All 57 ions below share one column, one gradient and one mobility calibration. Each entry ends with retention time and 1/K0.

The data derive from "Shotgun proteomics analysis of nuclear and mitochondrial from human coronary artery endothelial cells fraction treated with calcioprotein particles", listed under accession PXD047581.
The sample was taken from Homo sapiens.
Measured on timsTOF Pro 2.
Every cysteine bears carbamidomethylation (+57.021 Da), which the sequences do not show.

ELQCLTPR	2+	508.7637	15.6	0.849
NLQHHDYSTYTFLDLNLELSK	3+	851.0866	43.3	0.974
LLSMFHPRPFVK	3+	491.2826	28.2	0.832
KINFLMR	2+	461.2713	20.1	0.807
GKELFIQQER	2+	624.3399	13.9	0.924
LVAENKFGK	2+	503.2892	9.6	0.861
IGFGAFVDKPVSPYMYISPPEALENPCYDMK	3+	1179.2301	50.4	1.117
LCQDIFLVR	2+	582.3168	35.0	0.895
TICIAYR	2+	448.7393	18.3	0.766
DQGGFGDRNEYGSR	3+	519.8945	10.3	0.768
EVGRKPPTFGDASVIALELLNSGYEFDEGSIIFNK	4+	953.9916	52.5	1.012
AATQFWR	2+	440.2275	18.3	0.757
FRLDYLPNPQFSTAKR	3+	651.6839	32.8	0.841
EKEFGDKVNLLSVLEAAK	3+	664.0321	42.1	0.869
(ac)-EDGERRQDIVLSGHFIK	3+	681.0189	20.3	0.925
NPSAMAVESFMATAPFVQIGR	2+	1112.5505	51.1	1.248
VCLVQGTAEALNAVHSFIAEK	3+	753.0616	48.6	1.013
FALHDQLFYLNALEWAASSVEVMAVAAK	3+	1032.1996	54.5	1.170
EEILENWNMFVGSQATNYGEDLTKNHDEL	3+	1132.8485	48.6	1.085
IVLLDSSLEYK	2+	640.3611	36.6	0.970
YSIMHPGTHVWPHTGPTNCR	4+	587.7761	19.1	0.867
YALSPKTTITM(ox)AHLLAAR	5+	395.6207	13.4	0.774
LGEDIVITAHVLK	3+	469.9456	33.1	0.821
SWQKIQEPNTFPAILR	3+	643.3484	37.5	0.845
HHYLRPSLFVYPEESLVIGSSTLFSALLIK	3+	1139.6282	53.0	1.222
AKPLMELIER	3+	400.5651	26.9	0.747
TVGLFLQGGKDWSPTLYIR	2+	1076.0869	46.2	1.317
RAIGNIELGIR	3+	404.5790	24.0	0.718
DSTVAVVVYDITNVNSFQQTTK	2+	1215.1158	49.7	1.280
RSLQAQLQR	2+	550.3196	9.4	0.880
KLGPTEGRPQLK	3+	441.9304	9.5	0.792
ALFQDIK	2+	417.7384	23.0	0.758
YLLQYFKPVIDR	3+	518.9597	40.4	0.821
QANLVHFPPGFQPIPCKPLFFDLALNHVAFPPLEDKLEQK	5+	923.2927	51.4	1.090
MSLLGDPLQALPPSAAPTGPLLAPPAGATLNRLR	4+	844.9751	53.7	1.100
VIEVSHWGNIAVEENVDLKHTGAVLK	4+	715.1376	36.3	0.921
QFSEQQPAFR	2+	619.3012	17.1	0.895
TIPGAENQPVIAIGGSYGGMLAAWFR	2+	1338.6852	52.8	1.319
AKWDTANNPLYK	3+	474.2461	18.7	0.754
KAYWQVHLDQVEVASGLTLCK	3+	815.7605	39.7	1.039
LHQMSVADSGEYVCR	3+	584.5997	17.8	0.832
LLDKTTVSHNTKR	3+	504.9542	7.8	0.810
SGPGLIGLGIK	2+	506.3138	33.4	0.842
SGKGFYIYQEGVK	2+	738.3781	20.0	0.993
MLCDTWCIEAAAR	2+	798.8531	34.2	1.038
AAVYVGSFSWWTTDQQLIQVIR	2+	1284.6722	52.5	1.342
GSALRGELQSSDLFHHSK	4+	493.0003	18.5	0.785
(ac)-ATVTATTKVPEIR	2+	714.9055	26.8	1.018
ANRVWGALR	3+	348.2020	14.4	0.710
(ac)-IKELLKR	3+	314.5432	21.4	0.711
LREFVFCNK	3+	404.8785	19.8	0.697
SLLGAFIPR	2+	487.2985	41.5	0.834
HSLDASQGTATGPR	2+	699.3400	8.4	0.949
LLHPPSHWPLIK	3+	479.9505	28.9	0.741
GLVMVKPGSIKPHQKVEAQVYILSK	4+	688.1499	27.9	0.963
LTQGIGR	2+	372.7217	9.3	0.736
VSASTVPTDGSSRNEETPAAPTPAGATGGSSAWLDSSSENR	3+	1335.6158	28.8	1.153